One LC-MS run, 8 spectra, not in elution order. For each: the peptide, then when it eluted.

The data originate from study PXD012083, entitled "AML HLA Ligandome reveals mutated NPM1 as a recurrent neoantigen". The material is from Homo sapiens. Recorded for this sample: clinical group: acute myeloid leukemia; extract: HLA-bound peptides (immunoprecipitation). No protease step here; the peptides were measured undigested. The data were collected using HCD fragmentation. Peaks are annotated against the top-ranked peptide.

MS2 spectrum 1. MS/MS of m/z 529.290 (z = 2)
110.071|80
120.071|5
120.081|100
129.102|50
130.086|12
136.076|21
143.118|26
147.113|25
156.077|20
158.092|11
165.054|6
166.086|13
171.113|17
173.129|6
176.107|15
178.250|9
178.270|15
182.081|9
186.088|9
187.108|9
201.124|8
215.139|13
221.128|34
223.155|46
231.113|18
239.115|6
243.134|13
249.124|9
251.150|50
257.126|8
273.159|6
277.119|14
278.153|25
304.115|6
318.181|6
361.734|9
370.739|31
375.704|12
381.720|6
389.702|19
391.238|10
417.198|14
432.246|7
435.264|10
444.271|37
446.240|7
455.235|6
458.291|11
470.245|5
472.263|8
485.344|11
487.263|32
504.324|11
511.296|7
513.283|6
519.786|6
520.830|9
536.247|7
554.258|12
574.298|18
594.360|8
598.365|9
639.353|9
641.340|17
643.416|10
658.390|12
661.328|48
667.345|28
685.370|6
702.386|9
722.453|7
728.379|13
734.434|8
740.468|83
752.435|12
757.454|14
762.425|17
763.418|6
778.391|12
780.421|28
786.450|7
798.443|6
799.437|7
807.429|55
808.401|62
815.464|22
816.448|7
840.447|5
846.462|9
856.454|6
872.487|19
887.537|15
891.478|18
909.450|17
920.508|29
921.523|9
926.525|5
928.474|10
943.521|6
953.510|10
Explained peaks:
147.113 y1
278.153 y2
391.238 y3
504.324 y4
807.429 y7
920.508 y8
251.150 b2
554.258 b5
667.345 b6
780.421 b7
129.102 y1-H2O
130.086 y1-NH3
702.386 y6-H2O
536.247 b5-H2O
223.155 a2
752.435 a7
304.115 int STD
417.198 int LSTD
110.071 immonium H
First choice: HLSTDLLMK
Conf.: 0.99
RT (min): 55.9

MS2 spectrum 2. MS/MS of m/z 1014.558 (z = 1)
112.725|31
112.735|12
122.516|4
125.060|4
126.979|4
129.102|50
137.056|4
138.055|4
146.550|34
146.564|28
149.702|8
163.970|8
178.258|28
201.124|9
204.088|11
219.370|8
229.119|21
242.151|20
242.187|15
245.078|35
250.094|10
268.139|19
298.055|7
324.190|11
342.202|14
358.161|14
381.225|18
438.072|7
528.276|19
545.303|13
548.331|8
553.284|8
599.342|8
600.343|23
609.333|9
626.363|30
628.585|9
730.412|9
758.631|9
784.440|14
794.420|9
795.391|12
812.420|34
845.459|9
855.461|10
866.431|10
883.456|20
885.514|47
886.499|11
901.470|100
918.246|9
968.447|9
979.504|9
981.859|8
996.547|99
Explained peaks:
545.303 y5
885.514 y8
229.119 b2
342.202 b3
626.363 b5
812.420 b7
883.456 b8
528.276 y5-NH3
609.333 b5-NH3
794.420 b7-H2O
795.391 b7-NH3
866.431 b8-NH3
201.124 a2
855.461 a8
996.547 parent-H2O
First choice: EVLQRGEAL
Conf.: 0.99
RT (min): 46.9

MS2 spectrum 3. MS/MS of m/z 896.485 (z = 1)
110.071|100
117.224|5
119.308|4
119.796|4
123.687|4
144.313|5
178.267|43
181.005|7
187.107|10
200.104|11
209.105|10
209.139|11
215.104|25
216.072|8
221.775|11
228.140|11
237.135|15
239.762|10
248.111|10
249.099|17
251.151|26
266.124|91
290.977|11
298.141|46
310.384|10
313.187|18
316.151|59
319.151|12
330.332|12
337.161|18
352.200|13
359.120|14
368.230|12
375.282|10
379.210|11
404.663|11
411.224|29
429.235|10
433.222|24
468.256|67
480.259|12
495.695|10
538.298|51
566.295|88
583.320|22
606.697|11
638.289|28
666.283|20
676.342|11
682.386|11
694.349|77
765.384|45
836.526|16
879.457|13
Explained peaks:
468.256 y4
682.386 y6
215.104 b2
316.151 b3
429.235 b4
566.295 b5
694.349 b6
765.384 b7
313.187 y3-H2O
411.224 b4-H2O
676.342 b6-H2O
187.107 a2
538.298 a5
879.457 parent-NH3
200.104 int QA
251.151 int LH
266.124 int HQ
337.161 int HQA
352.200 int TLH
379.210 int LHQ
480.259 int TLHQ
110.071 immonium H
First choice: DVTLHQAL
Conf.: 0.99
RT (min): 54.7

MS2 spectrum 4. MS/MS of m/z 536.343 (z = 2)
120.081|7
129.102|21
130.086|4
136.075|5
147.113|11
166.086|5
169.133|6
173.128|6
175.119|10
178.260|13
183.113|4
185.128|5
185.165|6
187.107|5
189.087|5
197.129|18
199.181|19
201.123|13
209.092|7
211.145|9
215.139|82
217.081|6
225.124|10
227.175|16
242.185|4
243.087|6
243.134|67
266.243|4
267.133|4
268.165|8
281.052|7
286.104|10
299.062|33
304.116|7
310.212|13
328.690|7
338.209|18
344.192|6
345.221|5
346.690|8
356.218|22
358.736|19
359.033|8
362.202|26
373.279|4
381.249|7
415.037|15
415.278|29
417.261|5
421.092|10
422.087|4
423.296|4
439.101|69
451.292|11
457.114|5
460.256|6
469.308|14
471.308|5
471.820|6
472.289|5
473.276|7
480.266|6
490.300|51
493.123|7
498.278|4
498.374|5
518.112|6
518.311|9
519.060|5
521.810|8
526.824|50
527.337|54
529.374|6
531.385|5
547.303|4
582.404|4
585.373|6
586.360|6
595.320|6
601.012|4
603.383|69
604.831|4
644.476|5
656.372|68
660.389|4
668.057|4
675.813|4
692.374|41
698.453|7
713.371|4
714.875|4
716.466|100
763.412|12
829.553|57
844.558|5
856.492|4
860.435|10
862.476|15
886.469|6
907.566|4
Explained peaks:
147.113 y1
362.202 y3
490.300 y4
603.383 y5
716.466 y6
358.736 y6++
829.553 y7
415.278 y7++
471.820 y8++
243.134 b2
356.218 b3
129.102 y1-H2O
130.086 y1-NH3
344.192 y3-H2O
472.289 y4-H2O
473.276 y4-NH3
585.373 y5-H2O
586.360 y5-NH3
698.453 y6-H2O
225.124 b2-H2O
338.209 b3-H2O
451.292 b4-H2O
907.566 b8-H2O
215.139 a2
527.337 parent-H2O++
199.181 int LI-CO
227.175 int LI
242.185 int IK
First choice: ELILIKNTK
Conf.: 0.99
RT (min): 48.9

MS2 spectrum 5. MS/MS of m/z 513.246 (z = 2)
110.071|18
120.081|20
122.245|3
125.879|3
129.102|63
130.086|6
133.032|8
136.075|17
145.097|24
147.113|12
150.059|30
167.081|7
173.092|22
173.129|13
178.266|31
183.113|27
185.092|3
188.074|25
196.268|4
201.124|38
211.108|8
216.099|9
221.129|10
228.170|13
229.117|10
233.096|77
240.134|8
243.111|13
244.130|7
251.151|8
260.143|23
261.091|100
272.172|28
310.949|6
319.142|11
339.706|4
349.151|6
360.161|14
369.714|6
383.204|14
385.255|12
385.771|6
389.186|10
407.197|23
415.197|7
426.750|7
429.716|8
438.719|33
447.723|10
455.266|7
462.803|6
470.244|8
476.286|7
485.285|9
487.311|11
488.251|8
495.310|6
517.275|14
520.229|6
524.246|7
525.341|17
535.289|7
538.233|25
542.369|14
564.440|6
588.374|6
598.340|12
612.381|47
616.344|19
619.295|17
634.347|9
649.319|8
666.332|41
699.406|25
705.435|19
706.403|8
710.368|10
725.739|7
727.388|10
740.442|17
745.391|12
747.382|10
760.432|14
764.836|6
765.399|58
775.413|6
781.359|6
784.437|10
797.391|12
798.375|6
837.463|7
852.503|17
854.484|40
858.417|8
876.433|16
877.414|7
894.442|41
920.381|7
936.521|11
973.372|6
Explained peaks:
150.059 y1
407.197 y3
538.233 y4
666.332 y5
765.399 y6
383.204 y6++
894.442 y7
447.723 y7++
261.091 b2
360.161 b3
488.251 b4
619.295 b5
747.382 b6
876.433 b7
438.719 b7++
389.186 y3-H2O
520.229 y4-H2O
877.414 y7-NH3
470.244 b4-H2O
858.417 b7-H2O
429.716 b7-H2O++
233.096 a2
First choice: MEVKMKEM
Conf.: 0.99
RT (min): 42.0

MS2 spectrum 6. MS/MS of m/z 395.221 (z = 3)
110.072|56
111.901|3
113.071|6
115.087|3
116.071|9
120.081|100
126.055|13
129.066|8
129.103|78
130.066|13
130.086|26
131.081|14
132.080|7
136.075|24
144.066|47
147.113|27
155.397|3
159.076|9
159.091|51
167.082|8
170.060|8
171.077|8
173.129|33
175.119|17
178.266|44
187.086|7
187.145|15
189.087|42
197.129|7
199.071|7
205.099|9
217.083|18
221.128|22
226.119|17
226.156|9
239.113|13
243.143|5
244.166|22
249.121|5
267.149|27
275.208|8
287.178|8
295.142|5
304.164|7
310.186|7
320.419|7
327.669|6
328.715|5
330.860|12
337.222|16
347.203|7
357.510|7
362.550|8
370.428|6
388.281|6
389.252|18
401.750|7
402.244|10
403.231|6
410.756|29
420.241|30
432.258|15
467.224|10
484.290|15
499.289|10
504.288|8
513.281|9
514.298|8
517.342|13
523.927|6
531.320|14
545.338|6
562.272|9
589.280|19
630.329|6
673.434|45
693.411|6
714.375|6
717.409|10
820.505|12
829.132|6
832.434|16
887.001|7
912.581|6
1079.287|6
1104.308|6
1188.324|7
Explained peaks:
147.113 y1
275.208 y2
389.252 y3
517.342 y4
673.434 y6
337.222 y6++
820.505 y7
410.756 y7++
484.290 y8++
217.083 b2
129.103 y1-H2O
130.086 y1-NH3
402.244 y7-NH3++
199.071 b2-H2O
189.087 a2
304.164 int FGV
432.258 int FGVK
120.081 immonium F
First choice: DTFFGVKNKK
Conf.: 0.99
RT (min): 38.9

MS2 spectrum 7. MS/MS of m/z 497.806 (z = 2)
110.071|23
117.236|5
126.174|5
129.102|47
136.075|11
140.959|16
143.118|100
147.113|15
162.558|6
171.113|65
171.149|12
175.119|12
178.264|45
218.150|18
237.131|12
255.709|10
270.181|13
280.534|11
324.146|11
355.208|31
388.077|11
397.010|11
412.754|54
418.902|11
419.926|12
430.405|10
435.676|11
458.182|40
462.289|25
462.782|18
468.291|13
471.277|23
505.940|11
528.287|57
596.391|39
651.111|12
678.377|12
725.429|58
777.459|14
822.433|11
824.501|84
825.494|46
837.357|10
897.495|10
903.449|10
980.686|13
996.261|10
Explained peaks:
147.113 y1
218.150 y2
355.208 y3
468.291 y4
596.391 y5
725.429 y6
824.501 y7
412.754 y7++
462.289 y8++
171.113 b2
270.181 b3
777.459 b7
129.102 y1-H2O
143.118 a2
110.071 immonium H
First choice: AVVEKIHAK
Conf.: 0.99
RT (min): 14.1

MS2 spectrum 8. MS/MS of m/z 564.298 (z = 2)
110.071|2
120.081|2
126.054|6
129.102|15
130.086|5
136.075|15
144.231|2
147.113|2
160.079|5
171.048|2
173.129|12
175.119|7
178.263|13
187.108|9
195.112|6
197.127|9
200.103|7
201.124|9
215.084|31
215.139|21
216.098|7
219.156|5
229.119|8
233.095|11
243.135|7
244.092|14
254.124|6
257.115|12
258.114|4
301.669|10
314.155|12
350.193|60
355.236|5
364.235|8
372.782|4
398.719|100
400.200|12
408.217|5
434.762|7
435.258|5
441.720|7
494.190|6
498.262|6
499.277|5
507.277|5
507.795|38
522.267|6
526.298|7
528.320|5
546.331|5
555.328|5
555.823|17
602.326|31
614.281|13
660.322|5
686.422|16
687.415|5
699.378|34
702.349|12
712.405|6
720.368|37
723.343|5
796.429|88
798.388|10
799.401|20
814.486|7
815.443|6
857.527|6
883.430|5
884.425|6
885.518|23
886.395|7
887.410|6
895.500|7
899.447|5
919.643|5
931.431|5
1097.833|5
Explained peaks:
175.119 y1
602.326 y6
301.669 y6++
699.378 y7
350.193 y7++
796.429 y8
398.719 y8++
895.500 y9
233.095 b2
215.084 b2-H2O
314.155 b3-H2O
173.129 int TV-CO
187.108 int SV
195.112 int PP
197.127 int VP
201.124 int TV
First choice: MTVPPPSVSGR
Conf.: 0.99
RT (min): 44.4